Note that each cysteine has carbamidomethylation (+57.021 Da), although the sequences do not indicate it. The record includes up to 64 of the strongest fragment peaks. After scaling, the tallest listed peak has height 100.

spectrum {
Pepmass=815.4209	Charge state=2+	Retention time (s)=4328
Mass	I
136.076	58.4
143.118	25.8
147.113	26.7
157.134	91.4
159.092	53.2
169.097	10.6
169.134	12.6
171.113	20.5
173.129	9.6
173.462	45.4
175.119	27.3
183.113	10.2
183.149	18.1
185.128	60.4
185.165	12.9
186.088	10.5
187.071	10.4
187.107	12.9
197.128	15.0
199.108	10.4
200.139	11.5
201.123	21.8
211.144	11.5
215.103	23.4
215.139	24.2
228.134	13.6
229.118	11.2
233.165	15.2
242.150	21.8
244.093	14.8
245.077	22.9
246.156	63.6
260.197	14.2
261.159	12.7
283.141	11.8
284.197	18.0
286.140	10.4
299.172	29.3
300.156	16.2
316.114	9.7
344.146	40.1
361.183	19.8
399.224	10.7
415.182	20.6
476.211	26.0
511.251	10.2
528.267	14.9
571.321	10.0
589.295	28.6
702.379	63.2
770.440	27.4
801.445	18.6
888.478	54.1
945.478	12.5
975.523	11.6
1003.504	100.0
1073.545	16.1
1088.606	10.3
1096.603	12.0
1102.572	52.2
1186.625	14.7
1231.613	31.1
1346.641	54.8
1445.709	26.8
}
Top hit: AIVDEVDSVLIDDAR, high
PTMs: none
Chemical formula: C69H116N18O27
Precursor error: +0.9 ppm
Explained intensity: 58%
Bond coverage: 13 of 14
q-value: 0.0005
Stretches of unproven order: A1-I2
Fragment matches:
y1 175.12
y2 246.16
y3 361.18
y4 476.21
y5 589.30
y6 702.38
y7 801.45
y8 888.48
y9 1003.50
y10 1102.57
y11 1231.61
y12 1346.64
y13 1445.71
b2 185.13
b3 284.20
b4 399.22
b5 528.27
a2 157.13
int SV-H2O 169.10
int DA 187.07
int SV 187.11
int EV-CO 201.12
int VD 215.10
int EV 229.12
int DE 245.08
int VDE 344.15
int IDDA 415.18

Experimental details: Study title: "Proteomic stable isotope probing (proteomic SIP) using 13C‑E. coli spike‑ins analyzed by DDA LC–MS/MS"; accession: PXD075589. The sample: organism: mouse gut microbiome with Escherichia coli spike-in; material: feces peptides spiked with E. coli peptides; treatment: 13C-labeled E. coli peptide spike-in; dose: 2 atom% 13C. The peptides come from proteins digested with trypsin. Mass spectrometer: Orbitrap Fusion. Fragmentation method: HCD.